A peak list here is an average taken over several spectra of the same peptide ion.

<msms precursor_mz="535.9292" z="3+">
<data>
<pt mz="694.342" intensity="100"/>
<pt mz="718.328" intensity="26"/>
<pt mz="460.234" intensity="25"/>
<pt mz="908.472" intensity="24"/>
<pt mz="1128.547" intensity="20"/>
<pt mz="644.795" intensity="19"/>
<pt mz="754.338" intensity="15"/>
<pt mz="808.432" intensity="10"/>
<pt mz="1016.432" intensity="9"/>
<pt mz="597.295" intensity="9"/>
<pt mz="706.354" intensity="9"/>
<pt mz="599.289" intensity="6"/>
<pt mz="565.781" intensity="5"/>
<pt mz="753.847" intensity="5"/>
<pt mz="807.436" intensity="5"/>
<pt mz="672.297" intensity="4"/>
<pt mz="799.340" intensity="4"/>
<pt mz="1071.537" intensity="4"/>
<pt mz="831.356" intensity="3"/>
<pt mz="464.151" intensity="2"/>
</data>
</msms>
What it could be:
#1 VAFC[+57.0215]GYTIPHPSEK 99%
Mods: carbamidomethylation on C4
Share of listed intensity explained: 79%
Fragment matches: 460.234 = y4 | 597.295 = y5 | 694.342 = y6 | 807.436 = y7 | 908.472 = y8 | 1071.537 = y9 | 1128.547 = y10 | 644.795 = y11++ | 718.328 = y12++ | 753.847 = y13++ | 799.340 = b7

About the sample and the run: The biological material was derived from Zea mays. The fragmentation method was CID.